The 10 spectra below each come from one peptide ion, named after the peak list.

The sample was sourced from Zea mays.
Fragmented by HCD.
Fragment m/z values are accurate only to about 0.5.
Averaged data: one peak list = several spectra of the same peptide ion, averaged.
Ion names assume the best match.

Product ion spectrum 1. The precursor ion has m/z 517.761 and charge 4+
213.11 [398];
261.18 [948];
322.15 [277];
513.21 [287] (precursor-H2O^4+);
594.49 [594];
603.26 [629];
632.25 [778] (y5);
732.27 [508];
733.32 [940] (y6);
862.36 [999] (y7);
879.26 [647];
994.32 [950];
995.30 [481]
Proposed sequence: KHLTSTFDFEETKEDIK
Confidence in the match: 90%
Modifications: none

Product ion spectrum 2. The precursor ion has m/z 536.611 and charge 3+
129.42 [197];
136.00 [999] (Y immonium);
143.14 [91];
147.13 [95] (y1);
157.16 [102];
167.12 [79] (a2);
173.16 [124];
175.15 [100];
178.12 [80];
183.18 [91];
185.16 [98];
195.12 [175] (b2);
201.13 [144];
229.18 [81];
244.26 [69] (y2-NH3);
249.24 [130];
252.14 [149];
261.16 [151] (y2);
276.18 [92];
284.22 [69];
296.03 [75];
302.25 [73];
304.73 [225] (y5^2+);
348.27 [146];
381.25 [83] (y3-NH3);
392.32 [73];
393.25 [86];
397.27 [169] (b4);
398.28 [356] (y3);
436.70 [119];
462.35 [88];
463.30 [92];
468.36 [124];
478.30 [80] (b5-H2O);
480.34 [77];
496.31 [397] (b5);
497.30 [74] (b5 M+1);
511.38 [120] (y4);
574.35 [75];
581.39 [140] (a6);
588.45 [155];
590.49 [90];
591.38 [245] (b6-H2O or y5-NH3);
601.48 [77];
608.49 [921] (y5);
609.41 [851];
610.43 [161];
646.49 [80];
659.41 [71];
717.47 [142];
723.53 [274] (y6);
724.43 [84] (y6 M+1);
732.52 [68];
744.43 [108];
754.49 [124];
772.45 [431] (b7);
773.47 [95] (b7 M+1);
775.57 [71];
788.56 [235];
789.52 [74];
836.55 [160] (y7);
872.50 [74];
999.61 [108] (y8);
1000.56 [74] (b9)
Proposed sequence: GHSDVLYLDPLHNK
Confidence in the match: 99%
Modifications: none

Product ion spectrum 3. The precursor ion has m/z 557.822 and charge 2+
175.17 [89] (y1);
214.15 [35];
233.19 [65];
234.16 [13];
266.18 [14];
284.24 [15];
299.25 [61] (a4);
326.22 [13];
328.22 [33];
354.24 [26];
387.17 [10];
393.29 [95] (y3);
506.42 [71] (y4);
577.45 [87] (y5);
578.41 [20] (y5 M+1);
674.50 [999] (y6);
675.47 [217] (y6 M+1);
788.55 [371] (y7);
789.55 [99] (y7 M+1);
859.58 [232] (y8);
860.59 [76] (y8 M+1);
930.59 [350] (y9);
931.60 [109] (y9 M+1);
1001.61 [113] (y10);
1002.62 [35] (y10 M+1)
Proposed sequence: LAAANPAIAFR
Confidence in the match: 99%
Modifications: none

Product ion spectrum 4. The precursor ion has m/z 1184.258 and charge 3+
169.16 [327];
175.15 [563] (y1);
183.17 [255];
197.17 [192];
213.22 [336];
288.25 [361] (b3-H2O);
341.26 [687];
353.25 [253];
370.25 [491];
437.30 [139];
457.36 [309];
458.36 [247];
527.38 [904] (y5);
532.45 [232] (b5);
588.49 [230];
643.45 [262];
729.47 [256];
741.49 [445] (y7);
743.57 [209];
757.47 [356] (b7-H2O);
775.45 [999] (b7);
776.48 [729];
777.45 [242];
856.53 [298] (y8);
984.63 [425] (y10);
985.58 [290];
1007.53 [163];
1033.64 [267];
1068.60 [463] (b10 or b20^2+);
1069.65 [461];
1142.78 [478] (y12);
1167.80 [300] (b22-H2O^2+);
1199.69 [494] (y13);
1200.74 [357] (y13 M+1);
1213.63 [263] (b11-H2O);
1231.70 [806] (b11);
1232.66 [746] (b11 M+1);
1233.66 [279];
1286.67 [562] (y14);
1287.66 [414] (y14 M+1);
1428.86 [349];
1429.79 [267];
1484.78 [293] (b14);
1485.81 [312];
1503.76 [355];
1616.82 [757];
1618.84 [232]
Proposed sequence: HPAEPGWPPVYPVGPLILQSESGGTGADVDGTPPR
Confidence in the match: 90%
Modifications: none

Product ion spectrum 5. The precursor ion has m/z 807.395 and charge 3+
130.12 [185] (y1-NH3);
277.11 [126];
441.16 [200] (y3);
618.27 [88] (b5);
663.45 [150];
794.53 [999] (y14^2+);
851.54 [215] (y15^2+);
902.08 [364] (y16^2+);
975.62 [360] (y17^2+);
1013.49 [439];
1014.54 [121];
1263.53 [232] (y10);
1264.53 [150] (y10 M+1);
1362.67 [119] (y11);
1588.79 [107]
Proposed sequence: GIWNFTNPGAVSHNEILEMYK
Confidence in the match: 90%
Modifications: none

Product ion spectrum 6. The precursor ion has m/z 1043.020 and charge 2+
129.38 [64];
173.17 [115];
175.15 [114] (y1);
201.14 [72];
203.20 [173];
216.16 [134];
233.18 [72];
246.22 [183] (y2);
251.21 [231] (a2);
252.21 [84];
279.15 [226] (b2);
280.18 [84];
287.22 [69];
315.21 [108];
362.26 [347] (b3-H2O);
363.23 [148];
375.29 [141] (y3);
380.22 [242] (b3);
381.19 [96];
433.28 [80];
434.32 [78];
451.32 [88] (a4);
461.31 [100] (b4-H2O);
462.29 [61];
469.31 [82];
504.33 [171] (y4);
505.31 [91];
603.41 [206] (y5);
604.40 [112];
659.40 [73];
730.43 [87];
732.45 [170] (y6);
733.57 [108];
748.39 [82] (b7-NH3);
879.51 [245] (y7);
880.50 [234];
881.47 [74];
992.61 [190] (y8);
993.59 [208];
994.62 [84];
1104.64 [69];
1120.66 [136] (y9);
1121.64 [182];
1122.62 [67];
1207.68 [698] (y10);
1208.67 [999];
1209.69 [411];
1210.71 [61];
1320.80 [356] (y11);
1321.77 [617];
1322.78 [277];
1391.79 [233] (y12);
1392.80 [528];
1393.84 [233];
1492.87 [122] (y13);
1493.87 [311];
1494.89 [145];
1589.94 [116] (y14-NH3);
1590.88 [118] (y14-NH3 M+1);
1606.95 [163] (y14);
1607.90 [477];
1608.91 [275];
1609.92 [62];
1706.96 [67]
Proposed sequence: FMTVNTAISQLFEVEEAR
Confidence in the match: 99%
Modifications: none

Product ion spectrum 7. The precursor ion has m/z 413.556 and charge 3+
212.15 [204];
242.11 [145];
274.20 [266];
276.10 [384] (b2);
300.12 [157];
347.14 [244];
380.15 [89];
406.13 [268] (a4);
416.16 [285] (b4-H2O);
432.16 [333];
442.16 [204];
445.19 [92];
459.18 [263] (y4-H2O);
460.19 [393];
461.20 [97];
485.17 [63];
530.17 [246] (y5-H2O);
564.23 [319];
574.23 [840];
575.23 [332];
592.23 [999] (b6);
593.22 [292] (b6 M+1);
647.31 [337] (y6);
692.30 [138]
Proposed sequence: KFSAASVAWSGK
Confidence in the match: 90%
Modifications: none

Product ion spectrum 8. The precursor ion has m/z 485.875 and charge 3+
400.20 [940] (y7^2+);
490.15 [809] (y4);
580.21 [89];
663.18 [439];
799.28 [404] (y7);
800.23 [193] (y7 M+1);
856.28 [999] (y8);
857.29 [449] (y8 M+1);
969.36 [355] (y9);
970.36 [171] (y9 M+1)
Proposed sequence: GEDGQLGHGDAEDR
Confidence in the match: 90%
Modifications: none

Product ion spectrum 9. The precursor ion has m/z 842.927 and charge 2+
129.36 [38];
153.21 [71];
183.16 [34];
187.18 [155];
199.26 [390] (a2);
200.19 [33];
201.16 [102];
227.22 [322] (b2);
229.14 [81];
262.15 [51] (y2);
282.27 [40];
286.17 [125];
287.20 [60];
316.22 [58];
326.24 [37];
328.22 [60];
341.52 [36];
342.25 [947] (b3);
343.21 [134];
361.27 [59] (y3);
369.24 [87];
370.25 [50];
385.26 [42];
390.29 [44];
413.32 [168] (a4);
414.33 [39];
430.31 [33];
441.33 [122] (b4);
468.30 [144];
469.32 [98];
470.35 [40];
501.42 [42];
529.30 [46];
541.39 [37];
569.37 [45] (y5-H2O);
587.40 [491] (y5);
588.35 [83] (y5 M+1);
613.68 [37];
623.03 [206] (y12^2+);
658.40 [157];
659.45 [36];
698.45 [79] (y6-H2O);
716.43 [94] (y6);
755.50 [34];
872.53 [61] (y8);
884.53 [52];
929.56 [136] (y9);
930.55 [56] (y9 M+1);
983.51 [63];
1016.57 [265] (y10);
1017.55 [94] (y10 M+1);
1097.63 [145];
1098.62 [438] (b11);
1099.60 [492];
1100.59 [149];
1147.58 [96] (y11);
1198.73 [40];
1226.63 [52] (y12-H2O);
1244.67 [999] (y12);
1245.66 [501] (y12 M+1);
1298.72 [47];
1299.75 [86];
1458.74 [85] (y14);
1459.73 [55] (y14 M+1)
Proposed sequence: IIDVPMSGGVEPEVDK
Confidence in the match: 99%
Modifications: none

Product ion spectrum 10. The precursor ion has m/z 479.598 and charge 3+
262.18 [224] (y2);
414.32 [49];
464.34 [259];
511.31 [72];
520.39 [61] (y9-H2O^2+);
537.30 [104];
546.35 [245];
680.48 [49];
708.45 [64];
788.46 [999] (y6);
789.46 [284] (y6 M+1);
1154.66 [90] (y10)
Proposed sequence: GKPPGVLGWWPSR
Confidence in the match: 90%
Modifications: none